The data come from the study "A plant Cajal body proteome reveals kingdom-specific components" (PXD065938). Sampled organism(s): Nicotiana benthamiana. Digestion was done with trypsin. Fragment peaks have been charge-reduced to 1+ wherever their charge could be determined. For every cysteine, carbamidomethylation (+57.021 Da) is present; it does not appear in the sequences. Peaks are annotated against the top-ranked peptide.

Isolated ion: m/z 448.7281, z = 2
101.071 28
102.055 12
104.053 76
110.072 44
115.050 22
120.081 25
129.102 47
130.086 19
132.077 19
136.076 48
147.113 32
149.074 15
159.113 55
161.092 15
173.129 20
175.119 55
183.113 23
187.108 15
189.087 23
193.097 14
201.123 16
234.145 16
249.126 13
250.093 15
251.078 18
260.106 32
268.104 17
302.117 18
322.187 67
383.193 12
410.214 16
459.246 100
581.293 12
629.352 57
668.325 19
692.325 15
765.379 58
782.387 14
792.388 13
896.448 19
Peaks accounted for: y1 +R at 175.12, y2 +F at 322.19, y3 +H at 459.25, y5 +GI at 629.35, b2 +NH[Oxidation] at 268.10, y6-NH3 at 765.38, y6-NH3++ at 383.19, b2-H2O at 250.09, b2-NH3 at 251.08, p at 896.45, imm H at 110.07, imm F at 120.08
Leading candidate: NH[Oxidation]GIHFR 0.60